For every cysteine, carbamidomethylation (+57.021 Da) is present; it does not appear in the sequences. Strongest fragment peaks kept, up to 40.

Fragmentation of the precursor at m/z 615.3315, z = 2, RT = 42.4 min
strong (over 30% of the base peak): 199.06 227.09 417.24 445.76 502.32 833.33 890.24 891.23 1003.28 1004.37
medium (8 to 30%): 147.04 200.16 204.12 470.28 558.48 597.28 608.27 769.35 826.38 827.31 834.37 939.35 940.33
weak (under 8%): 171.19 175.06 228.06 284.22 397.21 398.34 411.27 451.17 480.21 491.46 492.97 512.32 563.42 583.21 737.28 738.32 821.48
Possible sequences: {"IIIGPQQM[Oxidation]EGK": "near certain, 99%"}
Modified residues: oxidation on M8
Monoisotopic mass: 1228.6486 Da
Precursor error: -0.1 ppm
Intensity explained: 75%
Backbone bonds with an ion: 7 of 10
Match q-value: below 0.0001
Protein match: UPF0182 protein HMPREF0389_01257 (HMPREF0389_01257, D6GT20)
Residues: 769-779
Protein's organism: Filifactor alocis
Precursor neutral mass: 1228.648 Da
Ions assigned:
147.04: y1
199.06: a2
204.12: y2
227.09: b2
397.21: b4
417.24: y7²⁺
445.76: y8²⁺
480.21: y4
502.32: y9²⁺
608.27: y5
833.33: y7
834.37: y7+i
890.24: y8
891.23: y8+i
1003.28: y9
1004.37: y9+i

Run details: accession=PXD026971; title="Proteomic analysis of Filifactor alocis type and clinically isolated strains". Sample: Filifactor alocis. Sample conditions: material: cells; medium: fastidious anaerobe agar; time: 3 days; extract: tryptic digest (PreOmics iST). Digestion was done with trypsin. The peptide ions were fragmented by HCD; the mass spectrometer was Orbitrap Fusion. Expect fragment mass errors of up to 0.5 m/z.